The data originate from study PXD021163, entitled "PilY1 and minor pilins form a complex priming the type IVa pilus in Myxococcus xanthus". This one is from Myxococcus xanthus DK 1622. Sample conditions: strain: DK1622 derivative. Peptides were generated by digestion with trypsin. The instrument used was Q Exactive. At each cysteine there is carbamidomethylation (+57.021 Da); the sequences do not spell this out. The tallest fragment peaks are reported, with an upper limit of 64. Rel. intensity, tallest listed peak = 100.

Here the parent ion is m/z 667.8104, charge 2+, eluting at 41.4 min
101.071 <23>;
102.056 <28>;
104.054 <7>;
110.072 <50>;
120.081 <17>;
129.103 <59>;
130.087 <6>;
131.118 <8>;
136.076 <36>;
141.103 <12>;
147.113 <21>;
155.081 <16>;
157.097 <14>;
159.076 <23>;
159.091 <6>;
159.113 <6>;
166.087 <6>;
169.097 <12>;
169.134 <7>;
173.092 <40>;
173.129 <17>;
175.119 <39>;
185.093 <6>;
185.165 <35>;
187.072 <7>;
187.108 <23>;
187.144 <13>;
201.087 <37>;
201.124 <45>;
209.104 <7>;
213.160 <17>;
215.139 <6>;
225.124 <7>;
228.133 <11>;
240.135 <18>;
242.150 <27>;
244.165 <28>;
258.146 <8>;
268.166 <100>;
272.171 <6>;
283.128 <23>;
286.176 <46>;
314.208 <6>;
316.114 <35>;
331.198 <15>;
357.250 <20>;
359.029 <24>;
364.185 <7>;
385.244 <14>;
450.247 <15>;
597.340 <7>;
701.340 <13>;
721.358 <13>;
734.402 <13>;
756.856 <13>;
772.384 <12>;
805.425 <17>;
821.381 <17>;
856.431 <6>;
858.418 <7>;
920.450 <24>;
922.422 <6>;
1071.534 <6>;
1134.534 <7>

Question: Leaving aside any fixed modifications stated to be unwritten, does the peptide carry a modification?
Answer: Yes, list oxidation on M7.

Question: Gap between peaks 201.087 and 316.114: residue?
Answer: The spacing comes out at 115.027. That corresponds to aspartate (D), residue mass 115.027.

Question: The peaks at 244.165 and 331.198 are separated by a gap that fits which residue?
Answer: The interval measures 87.033 and matches serine (S), residue mass 87.032.

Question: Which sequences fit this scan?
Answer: AEDVDLM[+15.9949]DVSPK
Match confidence: 0.99
Could also be: -

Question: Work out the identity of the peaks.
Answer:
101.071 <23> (?);
102.056 <28> (imm. E);
104.054 <7> (imm. M);
110.072 <50> (?);
120.081 <17> (?);
129.103 <59> (y1-H2O);
130.087 <6> (y1-NH3);
131.118 <8> (?);
136.076 <36> (?);
141.103 <12> (?);
147.113 <21> (y1);
155.081 <16> (?);
157.097 <14> (?);
159.076 <23> (?);
159.091 <6> (?);
159.113 <6> (?);
166.087 <6> (?);
169.097 <12> (?);
169.134 <7> (?);
173.092 <40> (a2);
173.129 <17> (?);
175.119 <39> (?);
185.093 <6> (?);
185.165 <35> (?);
187.072 <7> (?);
187.108 <23> (?);
187.144 <13> (?);
201.087 <37> (b2);
201.124 <45> (?);
209.104 <7> (?);
213.160 <17> (?);
215.139 <6> (?);
225.124 <7> (?);
228.133 <11> (?);
240.135 <18> (?);
242.150 <27> (?);
244.165 <28> (y2);
258.146 <8> (?);
268.166 <100> (?);
272.171 <6> (?);
283.128 <23> (?);
286.176 <46> (?);
314.208 <6> (?);
316.114 <35> (b3);
331.198 <15> (y3);
357.250 <20> (?);
359.029 <24> (?);
364.185 <7> (?);
385.244 <14> (?);
450.247 <15> (?);
597.340 <7> (?);
701.340 <13> (?);
721.358 <13> (?);
734.402 <13> (?);
756.856 <13> (?);
772.384 <12> (?);
805.425 <17> (?);
821.381 <17> (?);
856.431 <6> (?);
858.418 <7> (?);
920.450 <24> (y8);
922.422 <6> (?);
1071.534 <6> (?);
1134.534 <7> (y10)

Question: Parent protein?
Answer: DNA-directed RNA polymerase subunit beta (rpoB, Q1D7U3), residues 669 to 680.

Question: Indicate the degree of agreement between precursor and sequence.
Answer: From the calculated m/z, 667.8109, an error of -0.7 ppm follows.

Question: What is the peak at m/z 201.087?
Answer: m/z 201.087 represents b2, namely the first 2 residues (AE), charge 1+.